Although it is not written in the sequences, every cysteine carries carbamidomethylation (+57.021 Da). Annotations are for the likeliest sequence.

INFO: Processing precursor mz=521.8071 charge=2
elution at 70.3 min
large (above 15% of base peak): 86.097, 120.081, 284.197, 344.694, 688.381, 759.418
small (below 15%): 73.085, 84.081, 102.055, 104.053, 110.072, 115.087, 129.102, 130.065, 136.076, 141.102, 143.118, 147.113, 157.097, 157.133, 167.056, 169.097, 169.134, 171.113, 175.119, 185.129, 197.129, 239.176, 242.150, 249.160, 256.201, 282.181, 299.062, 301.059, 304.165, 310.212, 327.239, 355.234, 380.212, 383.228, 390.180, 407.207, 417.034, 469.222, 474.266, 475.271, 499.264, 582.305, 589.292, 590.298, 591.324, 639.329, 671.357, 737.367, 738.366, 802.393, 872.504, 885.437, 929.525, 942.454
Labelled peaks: y1 175.12; y3 407.21; y5 591.32; y6 688.38; y6^2+ 344.69; y7 759.42; y7^2+ 380.21; y8 872.50; y9 929.53; b2 171.11; b3 284.20; b4 355.23; y3-NH3 390.18; y6-NH3 671.36; a2 143.12; a3 256.20; a4 327.24; internal AP-CO 141.10; internal LA-CO 157.13; internal AP 169.10; internal LA 185.13; internal GLA 242.15; internal LAP 282.18; internal PAIT 383.23; imm L/I 86.10; imm M 104.05
Proposed peptides:
1) LGLAPAITMR (prob. 99%)
Theoretical neutral mass: 1041.6005 Da; Precursor mass error: -0.8 ppm; Matched intensity: 78%; Backbone bonds with an ion: 7 of 9; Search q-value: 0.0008; Precursor neutral mass: 1041.600 Da

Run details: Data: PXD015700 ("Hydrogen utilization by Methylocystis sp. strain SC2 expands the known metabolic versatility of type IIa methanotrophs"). organism=Methylocystis hydrogenophila. Sample details: strain: SC2; material: cells. Digested with trypsin. Data acquired on Q Exactive.